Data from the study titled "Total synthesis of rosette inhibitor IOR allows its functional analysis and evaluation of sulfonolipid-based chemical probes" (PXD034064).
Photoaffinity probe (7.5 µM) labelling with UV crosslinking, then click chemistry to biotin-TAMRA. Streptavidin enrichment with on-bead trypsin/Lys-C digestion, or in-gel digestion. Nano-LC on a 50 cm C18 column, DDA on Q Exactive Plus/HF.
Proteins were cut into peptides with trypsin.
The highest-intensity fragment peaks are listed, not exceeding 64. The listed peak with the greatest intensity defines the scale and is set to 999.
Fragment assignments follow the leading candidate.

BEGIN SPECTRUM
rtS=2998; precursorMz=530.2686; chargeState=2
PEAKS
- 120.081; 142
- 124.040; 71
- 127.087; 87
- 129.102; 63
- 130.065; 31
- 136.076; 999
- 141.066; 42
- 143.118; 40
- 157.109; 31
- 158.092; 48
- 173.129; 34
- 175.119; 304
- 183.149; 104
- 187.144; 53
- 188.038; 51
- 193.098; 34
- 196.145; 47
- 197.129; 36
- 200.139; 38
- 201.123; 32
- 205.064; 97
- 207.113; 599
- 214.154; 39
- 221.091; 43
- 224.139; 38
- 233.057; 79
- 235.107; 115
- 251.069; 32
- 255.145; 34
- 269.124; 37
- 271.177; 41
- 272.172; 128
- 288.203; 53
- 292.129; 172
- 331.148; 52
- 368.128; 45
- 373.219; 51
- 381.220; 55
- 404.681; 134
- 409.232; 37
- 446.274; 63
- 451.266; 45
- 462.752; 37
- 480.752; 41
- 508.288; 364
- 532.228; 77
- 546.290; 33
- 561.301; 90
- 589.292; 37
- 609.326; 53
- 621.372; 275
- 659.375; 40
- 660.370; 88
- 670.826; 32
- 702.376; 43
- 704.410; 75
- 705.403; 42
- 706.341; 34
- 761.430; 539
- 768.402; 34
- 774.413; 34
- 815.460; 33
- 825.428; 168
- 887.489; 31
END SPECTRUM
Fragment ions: {"y1 +R": 175.119, "y2 +L": 288.203, "y3 +Y": 451.266, "y4 +G": 508.288, "y5 +I": 621.372, "y6 +M[+15.9949]": 768.402, "y7 +G": 825.428, "b2 +AY": 235.107, "b3 +G": 292.129, "y1-H2O": 157.109, "y1-NH3": 158.092, "y2-NH3": 271.177, "y6-CH4SO": 704.410, "y7-CH4SO": 761.430, "a2": 207.113, "int. YG-CO": 193.098, "int. GM[+15.9949]": 205.064, "int. YG": 221.091, "int. YGM[+15.9949]": 368.128, "Y immonium": 136.076}
Candidate: AYGM[+15.9949]IGYLR 99%
Modifications: oxidation on M4
Calculated monoisotopic mass: 1058.5219 Da
Share of listed intensity explained: 63%
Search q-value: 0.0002
Protein: NEDD8-activating enzyme E1 regulatory subunit (PTSG_08875, F2UKY6)
Protein's organism: Salpingoeca rosetta
Neutral mass: 1058.523 Da
Looks chimeric with: QLILTDTPR [z=2] - y2 272.172, y3 373.219, y5 589.292, y6 702.376, y7 815.460